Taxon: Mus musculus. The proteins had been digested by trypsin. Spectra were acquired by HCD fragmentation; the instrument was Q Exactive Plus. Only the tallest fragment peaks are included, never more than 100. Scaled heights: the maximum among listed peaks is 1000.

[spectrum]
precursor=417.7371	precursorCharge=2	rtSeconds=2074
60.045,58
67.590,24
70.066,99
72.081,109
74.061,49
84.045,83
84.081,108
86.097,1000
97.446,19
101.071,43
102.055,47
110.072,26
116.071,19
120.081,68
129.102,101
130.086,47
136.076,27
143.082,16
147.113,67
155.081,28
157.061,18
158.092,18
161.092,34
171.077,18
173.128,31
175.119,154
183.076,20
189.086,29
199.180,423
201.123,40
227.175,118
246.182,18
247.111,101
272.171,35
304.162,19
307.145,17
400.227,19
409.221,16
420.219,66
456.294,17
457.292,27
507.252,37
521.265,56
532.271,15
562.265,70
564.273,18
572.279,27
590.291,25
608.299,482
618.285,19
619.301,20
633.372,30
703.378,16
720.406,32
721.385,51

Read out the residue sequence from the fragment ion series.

The precursor ion at m/z 417.7371 carries charge 2+, so its neutral mass is 833.460 Da.

y-ion series, C-terminus onward, starting at 19.018 (water plus a proton):
y1 175.119: +156.101 = R
y? 420.219: +245.100 = a gap that may be M + N (this step gives no order)
y? 521.265: +101.046 = T
y? 608.299: +87.034 = S
y? 721.385: +113.086 = L/I
Intact peptide (MH+) less the final y ion: 113.08 = L/I

Reading, N- to C-terminus: LLST[gap 245.100]R (unresolved stretches are given as masses). Each L may be isoleucine.

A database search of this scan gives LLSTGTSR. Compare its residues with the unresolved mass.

- GTS: calculated 245.101, observed 245.100
Whole peptide: calculated 833.461 Da, measured 833.460.

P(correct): 99%
Matched peaks:
m/z 60.05: immonium S
m/z 74.06: immonium T
m/z 86.10: immonium L/I
m/z 158.09: y_1-NH3
m/z 161.09: internal-ST-CO
m/z 171.08: internal-ST-H2O
m/z 173.13: internal-LS-CO
m/z 175.12: y_1
m/z 189.09: internal-ST
m/z 199.18: a_2
m/z 201.12: internal-LS
m/z 227.18: b_2
m/z 409.22: precursor-NH3++
m/z 420.22: y_4
m/z 521.27: y_5
m/z 590.29: y_6-H2O
m/z 608.30: y_6
m/z 703.38: y_7-H2O
m/z 721.39: y_7